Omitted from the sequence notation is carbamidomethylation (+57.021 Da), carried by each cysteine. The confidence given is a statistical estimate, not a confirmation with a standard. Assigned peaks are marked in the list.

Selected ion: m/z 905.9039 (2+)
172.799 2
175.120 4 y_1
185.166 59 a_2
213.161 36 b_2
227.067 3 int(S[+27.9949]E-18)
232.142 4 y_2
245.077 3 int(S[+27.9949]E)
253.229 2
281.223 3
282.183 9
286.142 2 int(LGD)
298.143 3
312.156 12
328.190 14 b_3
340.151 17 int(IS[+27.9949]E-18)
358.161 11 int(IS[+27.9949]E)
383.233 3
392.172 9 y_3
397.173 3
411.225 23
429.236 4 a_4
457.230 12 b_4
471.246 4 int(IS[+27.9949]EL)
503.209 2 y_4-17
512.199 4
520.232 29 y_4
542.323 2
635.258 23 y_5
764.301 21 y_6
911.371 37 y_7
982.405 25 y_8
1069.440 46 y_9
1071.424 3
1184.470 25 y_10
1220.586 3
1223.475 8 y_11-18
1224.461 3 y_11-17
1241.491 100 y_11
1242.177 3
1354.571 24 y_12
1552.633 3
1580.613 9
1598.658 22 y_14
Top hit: VIS[+27.9949]ELGDSAFEDQCGR, 80%

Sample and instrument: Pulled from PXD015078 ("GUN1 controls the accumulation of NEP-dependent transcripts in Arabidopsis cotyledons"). The material is from Arabidopsis thaliana. The sample: strain: Col-0; genotype: wild type; material: seedlings (cotyledons); treatment: none (no lincomycin); time: 6 days after sowing; extract: soluble protein fraction. Protein cleavage by trypsin. Instrument used: Q Exactive.